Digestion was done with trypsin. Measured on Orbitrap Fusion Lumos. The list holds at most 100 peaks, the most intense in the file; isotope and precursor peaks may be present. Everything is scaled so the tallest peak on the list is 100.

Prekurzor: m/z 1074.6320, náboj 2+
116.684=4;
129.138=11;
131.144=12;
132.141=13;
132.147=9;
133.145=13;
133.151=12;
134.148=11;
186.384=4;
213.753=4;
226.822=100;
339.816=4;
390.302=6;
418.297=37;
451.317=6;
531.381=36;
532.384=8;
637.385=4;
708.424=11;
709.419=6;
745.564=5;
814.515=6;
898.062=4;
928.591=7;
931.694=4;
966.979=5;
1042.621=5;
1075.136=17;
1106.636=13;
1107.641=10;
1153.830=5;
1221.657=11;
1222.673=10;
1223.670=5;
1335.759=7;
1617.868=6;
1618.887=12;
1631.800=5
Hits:
1. [TMTpro]-LLPWIDGLLDAGEK[TMTpro] (prob. 99%)
Mods: a TMTpro tag on the N-terminus and a TMTpro tag on K14
Formula: C88[13C]14H164N18[15N]4O27
Calculated monoisotopic mass: 2147.2487 Da
Explained intensity: 54%
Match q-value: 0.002
Annotated peaks: 418.297 [b1], 531.381 [b2], 133.145 [tag reporter], 132.141 [tag reporter], 1106.636 [y8], 131.144 [tag reporter], 133.151 [tag reporter], 708.424 [y4], 129.138 [tag reporter], 1221.657 [y9], 134.148 [tag reporter], 1107.641 [y8 iso1], 132.147 [tag reporter], 532.384 [b2 iso1], 390.302 [a1], 1617.868 [y12], 814.515 [b4], 451.317 [y1], 1042.621 [b6], 637.385 [y3]